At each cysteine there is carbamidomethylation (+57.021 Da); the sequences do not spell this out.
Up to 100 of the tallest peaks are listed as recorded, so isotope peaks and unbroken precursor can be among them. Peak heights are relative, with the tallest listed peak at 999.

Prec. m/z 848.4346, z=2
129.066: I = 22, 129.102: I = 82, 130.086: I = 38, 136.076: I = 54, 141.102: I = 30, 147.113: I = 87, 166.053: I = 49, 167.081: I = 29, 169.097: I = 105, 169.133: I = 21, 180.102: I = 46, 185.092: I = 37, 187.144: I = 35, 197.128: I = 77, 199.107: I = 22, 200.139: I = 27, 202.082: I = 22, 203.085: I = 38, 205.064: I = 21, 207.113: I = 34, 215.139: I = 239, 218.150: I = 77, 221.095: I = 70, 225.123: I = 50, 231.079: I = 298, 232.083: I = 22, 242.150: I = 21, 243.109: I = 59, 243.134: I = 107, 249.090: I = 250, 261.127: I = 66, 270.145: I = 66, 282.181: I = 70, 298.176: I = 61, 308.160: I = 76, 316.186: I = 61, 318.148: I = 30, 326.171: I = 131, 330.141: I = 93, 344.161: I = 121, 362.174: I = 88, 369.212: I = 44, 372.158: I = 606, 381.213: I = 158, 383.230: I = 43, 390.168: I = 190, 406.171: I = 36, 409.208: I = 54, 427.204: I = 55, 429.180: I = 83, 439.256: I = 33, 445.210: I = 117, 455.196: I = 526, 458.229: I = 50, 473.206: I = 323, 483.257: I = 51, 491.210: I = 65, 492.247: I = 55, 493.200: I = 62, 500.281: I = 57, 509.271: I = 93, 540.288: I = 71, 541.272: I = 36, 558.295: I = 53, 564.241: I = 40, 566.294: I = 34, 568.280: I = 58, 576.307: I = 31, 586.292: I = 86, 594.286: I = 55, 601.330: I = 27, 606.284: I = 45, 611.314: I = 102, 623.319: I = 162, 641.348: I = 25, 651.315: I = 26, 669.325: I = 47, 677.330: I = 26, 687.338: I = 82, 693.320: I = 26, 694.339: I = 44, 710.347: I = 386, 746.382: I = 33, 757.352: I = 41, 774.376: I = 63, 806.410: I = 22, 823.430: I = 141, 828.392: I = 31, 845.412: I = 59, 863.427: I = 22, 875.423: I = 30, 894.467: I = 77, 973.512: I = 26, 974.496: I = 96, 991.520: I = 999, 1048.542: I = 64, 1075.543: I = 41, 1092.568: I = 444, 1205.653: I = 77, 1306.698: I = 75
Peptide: ELM[+15.9949]TLTPAISNQYAK (99%)
PTMs: oxidation on M3 | Chemical formula: C74H122N18O25S | Calculated monoisotopic mass: 1694.8549 Da | Precursor mass error: -0.2 ppm | Explained intensity: 73% | Bonds covered: 13 of 14 | Observed mass: 1694.855 Da | Stretches of unproven order: E1-L2
Peak labels:
y1-H2O	129.102
y1-NH3	130.086
Y immonium	136.076
internal PA-CO	141.102
y1	147.113
internal PA	169.097
internal TP	199.107
y2-H2O	200.139
internal SN	202.082
a2	215.139
y2	218.150
internal M[+15.9949]T-CO	221.095
b2-H2O	225.123
internal M[+15.9949]T-H2O	231.079
internal M[+15.9949]T-H2O isotope	232.083
internal NQ	243.109
b2	243.134
internal M[+15.9949]T	249.090
internal LM[+15.9949]	261.127
internal TPA	270.145
internal PAI	282.181
internal TLT-H2O	298.176
internal TLT	316.186
b3-CH4SO	326.171
internal SNQ	330.141
a3	362.174
internal PAIS	369.212
b3-H2O	372.158
y3	381.213
internal LTPA	383.230
b3	390.168
internal NQY	406.171
b4-H2O	473.206
internal PAISN	483.257
y4-NH3	492.247
internal SNQY	493.200
y4	509.271
b5-H2O	586.292
y5-NH3	606.284
internal PAISNQ	611.314
y5	623.319
b6-CH4SO	641.348
b6-H2O	687.338
y6-NH3	693.320
y6	710.347
y7-NH3	806.410
y7	823.430
y8	894.467
y9-H2O	973.512
y9-NH3	974.496
y9	991.520
y10-NH3	1075.543
y10	1092.568
y11	1205.653
y12	1306.698

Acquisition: Species in the dataset: Spodoptera frugiperda and Trichoplusia ni. Sample details: strain: Sf21; material: cells; extract: tryptic peptides, high pH reversed-phase prefractionated; method: MaxQuant Andromeda peak list, HCD FTMS. Proteins were subjected to digestion with trypsin. Charge deconvolution was applied to those fragments whose charge was readable.